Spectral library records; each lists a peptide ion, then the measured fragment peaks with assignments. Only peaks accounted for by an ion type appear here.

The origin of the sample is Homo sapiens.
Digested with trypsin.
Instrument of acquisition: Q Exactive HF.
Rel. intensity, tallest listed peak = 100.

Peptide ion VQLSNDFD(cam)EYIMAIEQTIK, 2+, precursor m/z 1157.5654
[211.11, 19%] b2-NH3;[228.13, 100%] b2
[341.22, 22%] b3;[361.24, 11%] y3
[430.19, 16%] int(LSND);[489.30, 9%] y4
[618.34, 34%] y5;[731.43, 21%] y6
[802.47, 32%] y7;[933.51, 57%] y8
[1046.58, 41%] y9;[1209.65, 27%] y10
[1338.69, 13%] y11;[1510.73, 27%] y12
[1657.82, 20%] y13;[1772.84, 9%] y14
[1886.87, 9%] y15;[1955.90, 10%] y16-H2O
[1973.89, 16%] y16
Estimated confidence: 85%